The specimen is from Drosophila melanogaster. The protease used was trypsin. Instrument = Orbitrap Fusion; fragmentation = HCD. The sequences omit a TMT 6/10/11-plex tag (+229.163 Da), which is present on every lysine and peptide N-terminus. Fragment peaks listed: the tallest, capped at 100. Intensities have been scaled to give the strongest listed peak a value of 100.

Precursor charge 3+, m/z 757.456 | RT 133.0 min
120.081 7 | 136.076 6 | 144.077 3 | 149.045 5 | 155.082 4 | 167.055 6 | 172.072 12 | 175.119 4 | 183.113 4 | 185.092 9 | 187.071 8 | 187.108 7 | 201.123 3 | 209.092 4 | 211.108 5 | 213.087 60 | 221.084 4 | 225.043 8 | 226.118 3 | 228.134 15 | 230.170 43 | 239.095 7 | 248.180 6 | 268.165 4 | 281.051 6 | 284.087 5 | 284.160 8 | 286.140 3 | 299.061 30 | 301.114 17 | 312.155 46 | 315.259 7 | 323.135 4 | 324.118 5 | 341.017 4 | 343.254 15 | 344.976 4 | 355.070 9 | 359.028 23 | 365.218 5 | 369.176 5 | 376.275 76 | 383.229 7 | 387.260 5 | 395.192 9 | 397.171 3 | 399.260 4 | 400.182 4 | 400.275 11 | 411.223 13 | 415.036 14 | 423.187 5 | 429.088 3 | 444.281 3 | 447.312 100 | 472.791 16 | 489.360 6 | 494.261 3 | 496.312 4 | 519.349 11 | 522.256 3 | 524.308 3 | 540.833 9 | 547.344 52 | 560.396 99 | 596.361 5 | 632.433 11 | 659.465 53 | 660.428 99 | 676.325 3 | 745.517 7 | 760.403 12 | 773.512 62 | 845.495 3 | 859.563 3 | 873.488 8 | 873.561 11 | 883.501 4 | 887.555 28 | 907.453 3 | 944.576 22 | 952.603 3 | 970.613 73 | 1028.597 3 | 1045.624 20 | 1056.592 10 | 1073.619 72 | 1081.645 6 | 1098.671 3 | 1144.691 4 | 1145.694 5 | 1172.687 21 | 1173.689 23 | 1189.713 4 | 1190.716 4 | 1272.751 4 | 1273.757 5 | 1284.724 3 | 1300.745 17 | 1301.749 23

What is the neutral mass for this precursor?
It comes to 2269.346 Da, via (m/z − 1.00728) × 3.

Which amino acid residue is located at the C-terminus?
Lysine (K)

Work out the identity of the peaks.
y1 +K at 376.275, y2 +A at 447.312, y3 +L at 560.396, y4 +V at 659.465, y6 +DV at 873.561, y7 +P at 970.613, y8 +Q at 1098.671, b1 +I at 343.254, b2 +G at 400.275, b3 +F at 547.344, b4 +L at 660.428, b5 +I at 773.512, b6 +N at 887.555, b7 +G at 944.576, b8 +E at 1073.619, b9 +V at 1172.687, b10 +Q at 1300.745, y7-H2O at 952.603, y8-NH3 at 1081.645, y8-H2O++ at 540.833, b8-NH3 at 1056.592, a1 at 315.259, a3 at 519.349, a4 at 632.433, a5 at 745.517, a6 at 859.563, a8 at 1045.624, a9 at 1144.691, a10 at 1272.751, internal NG-CO at 144.077, internal NG at 172.072, internal PD-CO at 185.092, internal GE at 187.071, internal PD at 213.087, internal QP at 226.118, internal IN at 228.134, internal GEV at 286.140, internal NGE at 301.114, internal PDV at 312.155, internal NGEV at 400.182, internal PDVV at 411.223, internal PDVVL at 524.308, immonium F at 120.081, tag ion at 230.170, a9 isotope at 1145.694, b9 isotope at 1173.689, a10 isotope at 1273.757, b10 isotope at 1301.749

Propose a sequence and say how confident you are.
1. IGFLINGEVQPDVVLAK | 99%

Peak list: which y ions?
y1, y2, y3, y4, y6, y7 and y8.